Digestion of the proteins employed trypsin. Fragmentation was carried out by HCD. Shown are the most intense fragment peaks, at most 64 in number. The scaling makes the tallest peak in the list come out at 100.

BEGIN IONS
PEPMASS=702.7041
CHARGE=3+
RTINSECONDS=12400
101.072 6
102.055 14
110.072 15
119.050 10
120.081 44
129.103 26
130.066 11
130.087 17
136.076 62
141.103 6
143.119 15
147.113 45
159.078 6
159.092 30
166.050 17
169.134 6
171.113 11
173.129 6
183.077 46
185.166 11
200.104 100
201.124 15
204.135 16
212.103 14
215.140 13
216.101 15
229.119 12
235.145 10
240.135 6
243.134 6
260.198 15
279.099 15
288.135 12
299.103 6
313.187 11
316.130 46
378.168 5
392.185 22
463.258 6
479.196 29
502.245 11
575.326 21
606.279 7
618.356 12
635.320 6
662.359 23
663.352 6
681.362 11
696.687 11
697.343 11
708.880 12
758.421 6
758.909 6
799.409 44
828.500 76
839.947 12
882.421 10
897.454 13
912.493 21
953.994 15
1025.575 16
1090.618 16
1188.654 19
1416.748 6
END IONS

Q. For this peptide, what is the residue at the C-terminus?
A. It is lysine (K).

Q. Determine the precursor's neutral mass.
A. Result 2105.090 Da; calc: (m/z − 1.00728) × 3.

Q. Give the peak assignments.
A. 147.113 [y1], 260.198 [y2], 575.326 [y5], 662.359 [y6], 799.409 [y7], 912.493 [y8], 1025.575 [y9], 1188.654 [y10], 1416.748 [y12], 708.880 [y12^2], 758.421 [y13^2], 839.947 [y14^2], 897.454 [y15^2], 953.994 [y16^2], 200.104 [b2], 313.187 [b3], 129.103 [y1-H2O], 130.087 [y1-NH3], 183.077 [b2-NH3], 696.687 [precursor-H2O^3], 173.129 [int. SL-CO], 201.124 [int. SL], 229.119 [int. LD], 279.099 [int. DY], 378.168 [int. DYV], 392.185 [int. LDY], 101.072 [imm(Q)], 110.072 [imm(H)], 136.076 [imm(Y)]

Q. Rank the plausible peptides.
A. {"AQLDYVDLYLIHSPMSLK": 0.99}

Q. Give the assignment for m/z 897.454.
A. The peak at m/z 897.454 belongs to y15^2, i.e. the last 15 residues (DYVDLYLIHSPMSLK), charge 2+.

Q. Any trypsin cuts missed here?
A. There are none.

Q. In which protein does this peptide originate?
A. Aldo-keto reductase family 1 member C3 (AKR1C3, P42330), residues 106 to 123.

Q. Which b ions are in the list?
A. b2 and b3.